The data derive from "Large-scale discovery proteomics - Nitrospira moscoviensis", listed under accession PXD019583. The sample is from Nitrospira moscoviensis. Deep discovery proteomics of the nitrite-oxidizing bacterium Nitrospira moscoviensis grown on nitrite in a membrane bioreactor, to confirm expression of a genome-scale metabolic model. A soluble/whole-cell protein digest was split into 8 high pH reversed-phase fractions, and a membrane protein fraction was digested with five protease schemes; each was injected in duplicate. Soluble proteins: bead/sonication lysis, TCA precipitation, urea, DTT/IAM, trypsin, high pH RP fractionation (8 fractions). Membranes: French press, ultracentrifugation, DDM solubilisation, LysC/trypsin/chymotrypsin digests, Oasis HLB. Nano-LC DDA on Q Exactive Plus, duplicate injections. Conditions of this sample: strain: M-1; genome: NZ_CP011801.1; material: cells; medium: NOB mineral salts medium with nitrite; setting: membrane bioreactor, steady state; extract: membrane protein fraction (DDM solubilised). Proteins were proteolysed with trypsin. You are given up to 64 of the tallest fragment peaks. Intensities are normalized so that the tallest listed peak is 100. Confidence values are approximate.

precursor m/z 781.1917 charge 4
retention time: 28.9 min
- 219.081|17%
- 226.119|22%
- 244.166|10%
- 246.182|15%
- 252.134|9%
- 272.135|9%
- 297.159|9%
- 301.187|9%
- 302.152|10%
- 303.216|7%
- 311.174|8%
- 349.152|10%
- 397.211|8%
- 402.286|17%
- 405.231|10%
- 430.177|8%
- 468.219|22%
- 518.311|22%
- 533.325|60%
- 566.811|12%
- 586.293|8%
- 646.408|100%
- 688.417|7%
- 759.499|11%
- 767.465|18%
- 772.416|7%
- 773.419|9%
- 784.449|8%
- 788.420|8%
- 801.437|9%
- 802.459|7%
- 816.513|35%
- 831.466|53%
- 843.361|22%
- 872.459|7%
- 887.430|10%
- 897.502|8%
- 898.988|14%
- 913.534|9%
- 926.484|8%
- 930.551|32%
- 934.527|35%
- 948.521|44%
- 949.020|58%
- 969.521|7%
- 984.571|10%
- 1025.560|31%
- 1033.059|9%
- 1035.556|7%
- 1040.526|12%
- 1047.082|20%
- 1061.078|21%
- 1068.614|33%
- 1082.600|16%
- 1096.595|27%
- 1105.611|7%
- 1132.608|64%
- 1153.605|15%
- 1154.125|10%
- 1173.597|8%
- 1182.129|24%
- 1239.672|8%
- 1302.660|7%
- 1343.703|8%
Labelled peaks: y2 +RK at 303.216 | y3 +V at 402.286 | y4 +M at 533.325 | y5 +I at 646.408 | y6 +L at 759.499 | y7 +G at 816.513 | y8 +N at 930.551 | b16++ at 898.988 | b17++ +V at 948.521 | b19++ +PG at 1025.560 | b20++ +A at 1061.078 | b21++ +A at 1096.595 | b23++ +NG at 1182.129 | b23+++ at 788.420 | y8-NH3 at 913.534 | y9-NH3 at 984.571 | b4-H2O at 397.211 | int(PGA) at 226.119 | int(PGAA) at 297.159 | int(PGAANG) at 468.219 | b17++ M+1 at 949.020
Hits:
1. VVESRPEENLLFVRGAVPGAANGLIMVRK, probability 90%
Elemental formula: C138H233N41O39S
Calculated monoisotopic mass: 3120.7230 Da
Mass error: +4.7 ppm
Matched intensity: 49%
Backbone bonds with an ion: 11 of 28
From protein: Large ribosomal subunit protein uL3 (rplC, A0A0K2G9U3)
Protein's organism: Nitrospira moscoviensis
Precursor neutral mass: 3120.738 Da
Stretches of unproven order: V1-A16, P18-G19, R28-K29